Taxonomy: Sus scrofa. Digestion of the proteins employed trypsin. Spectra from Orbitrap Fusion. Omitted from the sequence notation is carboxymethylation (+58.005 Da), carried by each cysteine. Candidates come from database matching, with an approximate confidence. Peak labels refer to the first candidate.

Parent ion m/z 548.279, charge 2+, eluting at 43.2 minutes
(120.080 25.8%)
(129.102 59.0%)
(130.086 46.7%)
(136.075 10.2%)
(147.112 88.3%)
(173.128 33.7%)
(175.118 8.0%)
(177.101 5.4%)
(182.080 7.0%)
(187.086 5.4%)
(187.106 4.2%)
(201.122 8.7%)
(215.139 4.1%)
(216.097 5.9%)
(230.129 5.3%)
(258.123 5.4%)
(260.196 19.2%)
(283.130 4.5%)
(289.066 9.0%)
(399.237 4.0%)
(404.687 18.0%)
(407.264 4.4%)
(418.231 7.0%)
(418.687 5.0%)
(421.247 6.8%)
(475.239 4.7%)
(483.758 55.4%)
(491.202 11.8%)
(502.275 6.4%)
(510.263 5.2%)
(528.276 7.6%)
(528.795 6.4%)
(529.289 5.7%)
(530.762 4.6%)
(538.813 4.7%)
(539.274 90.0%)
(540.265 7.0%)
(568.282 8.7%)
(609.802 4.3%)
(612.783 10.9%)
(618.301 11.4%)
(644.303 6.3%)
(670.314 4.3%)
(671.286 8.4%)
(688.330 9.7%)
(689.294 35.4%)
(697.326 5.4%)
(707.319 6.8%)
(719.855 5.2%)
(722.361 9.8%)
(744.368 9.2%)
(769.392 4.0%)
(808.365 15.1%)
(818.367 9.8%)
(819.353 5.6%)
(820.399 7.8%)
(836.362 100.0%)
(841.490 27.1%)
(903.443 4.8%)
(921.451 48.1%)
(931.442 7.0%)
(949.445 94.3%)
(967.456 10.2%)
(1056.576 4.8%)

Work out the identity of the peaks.
120.08 -> immonium F | 129.10 -> y1-H2O | 130.09 -> y1-NH3 | 147.11 -> y1 | 215.14 -> a2 | 260.20 -> y2 | 399.24 -> b3 | 407.26 -> y3 | 418.69 -> b6++ | 475.24 -> y7-NH3++ | 483.76 -> y7++ | 510.26 -> b4-H2O | 528.28 -> b4 | 539.27 -> parent-H2O++ | 568.28 -> y4 | 671.29 -> b5-H2O | 689.29 -> b5 | 697.33 -> y5 | 808.37 -> a6 | 836.36 -> b6 | 921.45 -> a7 | 931.44 -> b7-H2O | 949.45 -> b7

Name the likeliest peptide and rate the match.
ELRECFLK
Reliability: 99%

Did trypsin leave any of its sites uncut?
1, after R3.

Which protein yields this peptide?
Uncharacterized protein (A0A8D1RSX7), residues 61 to 68; the same sequence is also encoded elsewhere (other genes: 8).

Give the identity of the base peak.
m/z 836.362 corresponds to b6, i.e. the first 6 residues (ELRECF), charge 1+.